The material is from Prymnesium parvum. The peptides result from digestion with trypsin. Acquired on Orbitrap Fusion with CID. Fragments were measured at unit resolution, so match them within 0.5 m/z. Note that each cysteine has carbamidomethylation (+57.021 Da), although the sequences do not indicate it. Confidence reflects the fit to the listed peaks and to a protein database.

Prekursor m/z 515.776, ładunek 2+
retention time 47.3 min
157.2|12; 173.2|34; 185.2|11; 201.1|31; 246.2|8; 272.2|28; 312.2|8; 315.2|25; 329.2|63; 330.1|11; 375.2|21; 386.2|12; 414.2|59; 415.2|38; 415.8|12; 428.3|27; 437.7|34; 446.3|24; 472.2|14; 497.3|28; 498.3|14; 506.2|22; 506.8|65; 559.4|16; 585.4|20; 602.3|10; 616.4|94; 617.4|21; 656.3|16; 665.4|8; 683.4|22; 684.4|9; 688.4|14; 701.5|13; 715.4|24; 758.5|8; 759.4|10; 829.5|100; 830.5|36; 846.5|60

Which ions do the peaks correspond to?
m/z 157.2: a2 or y1-H2O
m/z 185.2: b2
m/z 246.2: y2
m/z 272.2: b3
m/z 315.2: a4
m/z 375.2: y3
m/z 428.3: y4-H2O
m/z 446.3: y4
m/z 472.2: b5
m/z 506.8: precursor-H2O++
m/z 559.4: y5
m/z 585.4: b6
m/z 656.3: b7
m/z 688.4: y6
m/z 759.4: y7
m/z 846.5: y8

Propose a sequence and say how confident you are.
AISAEIAEAR
Estimated probability: 99%
Also possible: none close

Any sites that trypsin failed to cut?
No missed cleavages.

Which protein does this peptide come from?
Uncharacterized protein (AB1Y20_014167, A0AB34ICX2), residues 202 to 211.

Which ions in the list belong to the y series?
y2, y3, y4, y5, y6, y7 and y8.

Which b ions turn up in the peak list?
b2, b3, b5, b6 and b7.